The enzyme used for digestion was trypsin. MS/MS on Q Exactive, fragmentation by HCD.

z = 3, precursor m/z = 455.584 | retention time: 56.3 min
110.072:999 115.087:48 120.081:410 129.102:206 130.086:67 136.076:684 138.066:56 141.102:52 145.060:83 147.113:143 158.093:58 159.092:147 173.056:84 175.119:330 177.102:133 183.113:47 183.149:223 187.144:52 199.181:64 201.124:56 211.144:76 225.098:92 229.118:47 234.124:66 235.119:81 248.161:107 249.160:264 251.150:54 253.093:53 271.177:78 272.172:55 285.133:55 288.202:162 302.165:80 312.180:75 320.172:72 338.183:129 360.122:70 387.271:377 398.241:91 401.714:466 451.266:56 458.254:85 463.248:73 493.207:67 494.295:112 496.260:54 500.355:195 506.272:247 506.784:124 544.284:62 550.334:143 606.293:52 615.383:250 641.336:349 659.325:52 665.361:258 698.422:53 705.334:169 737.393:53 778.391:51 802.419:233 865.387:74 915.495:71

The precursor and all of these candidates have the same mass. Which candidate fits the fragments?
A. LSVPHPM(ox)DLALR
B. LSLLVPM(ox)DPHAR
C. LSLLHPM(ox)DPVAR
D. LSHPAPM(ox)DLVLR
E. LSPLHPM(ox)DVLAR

Answer: D, LSHPAPM(ox)DLVLR. b and y ions that find a matching peak: 4 for A, 2 for B, 2 for C, 10 for D and 2 for E.

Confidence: 99%
Peak identities: H immonium (110.072), y1-NH3 (158.093), y1 (175.119), b2-H2O (183.113), b2 (201.124), y2-NH3 (271.177), y2 (288.202), b6^2 (302.165), b3-H2O (320.172), b3 (338.183), PM(ox)D internal (360.122), y3 (387.271), y4 (500.355), b5 (506.272), y5 (615.383), y6-CH4SO (698.422), b8 (865.387)